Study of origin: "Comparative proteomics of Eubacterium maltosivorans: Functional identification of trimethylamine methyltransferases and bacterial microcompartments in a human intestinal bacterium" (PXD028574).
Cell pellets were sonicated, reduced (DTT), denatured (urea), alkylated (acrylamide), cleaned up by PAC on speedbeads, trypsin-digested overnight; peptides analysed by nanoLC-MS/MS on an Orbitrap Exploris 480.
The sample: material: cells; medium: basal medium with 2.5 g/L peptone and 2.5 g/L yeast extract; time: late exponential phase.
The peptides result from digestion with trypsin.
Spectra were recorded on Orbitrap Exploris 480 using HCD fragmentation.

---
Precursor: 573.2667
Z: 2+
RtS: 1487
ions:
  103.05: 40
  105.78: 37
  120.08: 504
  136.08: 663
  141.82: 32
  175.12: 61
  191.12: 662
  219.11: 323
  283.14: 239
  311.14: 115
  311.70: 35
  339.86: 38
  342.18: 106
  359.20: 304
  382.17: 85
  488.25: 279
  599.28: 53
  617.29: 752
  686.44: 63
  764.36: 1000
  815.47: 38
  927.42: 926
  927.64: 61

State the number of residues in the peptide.
The peptide is 9 residues long.

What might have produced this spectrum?
AFYFEEPSR
How sure: 0.99

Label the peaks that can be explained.
120.08 -> Imm-F | 136.08 -> Imm-Y | 175.12 -> y1 | 191.12 -> a2 | 219.11 -> b2 | 283.14 -> FY-CO internal | 311.14 -> FY internal | 342.18 -> y3-NH3 | 359.20 -> y3 | 382.17 -> b3 | 488.25 -> y4 | 599.28 -> y5-H2O | 617.29 -> y5 | 764.36 -> y6 | 927.42 -> y7

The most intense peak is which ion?
At m/z 764.36: y6, corresponding to the last 6 residues (FEEPSR), charge 1+.

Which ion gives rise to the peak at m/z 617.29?
m/z 617.29 represents y5, namely the last 5 residues (EEPSR), charge 1+.